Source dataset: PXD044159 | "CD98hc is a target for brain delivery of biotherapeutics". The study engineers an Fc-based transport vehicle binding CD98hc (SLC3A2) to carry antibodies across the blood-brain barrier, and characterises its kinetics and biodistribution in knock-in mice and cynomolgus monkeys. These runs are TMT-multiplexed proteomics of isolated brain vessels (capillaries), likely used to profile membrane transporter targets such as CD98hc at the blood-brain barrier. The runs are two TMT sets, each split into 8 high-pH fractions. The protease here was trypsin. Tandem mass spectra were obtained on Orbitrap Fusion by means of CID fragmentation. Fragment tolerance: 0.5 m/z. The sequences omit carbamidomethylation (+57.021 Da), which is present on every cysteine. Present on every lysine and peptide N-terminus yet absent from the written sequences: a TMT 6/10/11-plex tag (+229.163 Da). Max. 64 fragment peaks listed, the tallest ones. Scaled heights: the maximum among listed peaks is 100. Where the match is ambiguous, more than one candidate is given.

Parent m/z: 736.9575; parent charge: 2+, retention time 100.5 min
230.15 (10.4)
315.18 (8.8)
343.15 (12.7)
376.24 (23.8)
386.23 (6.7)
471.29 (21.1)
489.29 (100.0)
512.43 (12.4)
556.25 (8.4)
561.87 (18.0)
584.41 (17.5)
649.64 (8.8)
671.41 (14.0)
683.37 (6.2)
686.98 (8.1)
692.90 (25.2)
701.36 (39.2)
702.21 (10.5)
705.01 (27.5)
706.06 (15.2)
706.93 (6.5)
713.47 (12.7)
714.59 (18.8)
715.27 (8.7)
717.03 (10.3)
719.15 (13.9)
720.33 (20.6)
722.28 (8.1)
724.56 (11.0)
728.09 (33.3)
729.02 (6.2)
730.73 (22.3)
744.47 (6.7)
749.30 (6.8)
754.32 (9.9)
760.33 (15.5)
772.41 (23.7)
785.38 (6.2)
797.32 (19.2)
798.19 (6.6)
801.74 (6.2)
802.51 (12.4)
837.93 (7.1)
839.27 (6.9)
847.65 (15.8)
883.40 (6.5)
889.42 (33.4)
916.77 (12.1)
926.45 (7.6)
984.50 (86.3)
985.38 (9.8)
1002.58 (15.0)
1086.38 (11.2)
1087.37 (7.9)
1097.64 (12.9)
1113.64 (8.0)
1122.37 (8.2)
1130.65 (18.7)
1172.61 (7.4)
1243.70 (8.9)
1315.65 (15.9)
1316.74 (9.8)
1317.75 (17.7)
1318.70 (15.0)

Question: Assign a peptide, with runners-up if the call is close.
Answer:
1. LQISTPDIK (confidence 99%)

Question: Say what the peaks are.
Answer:
489.29: y2
984.50: b7
701.36: y4
889.42: y6
728.09: precursor-H2O^2
376.24: y1
772.41: b5
471.29: b2
1130.65: y8
584.41: b3
1002.58: y7
671.41: b4
1097.64: b8
343.15: b1
802.51: y5
702.21: y4 iso1
985.38: b7 iso1
315.18: a1
1113.64: y8-NH3
744.47: a5
683.37: y4-H2O
785.38: y5-NH3

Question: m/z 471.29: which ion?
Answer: The peak at m/z 471.29 is the ion b2, which here means the first 2 residues (LQ), charge 1+.

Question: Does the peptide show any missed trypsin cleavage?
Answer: It has none.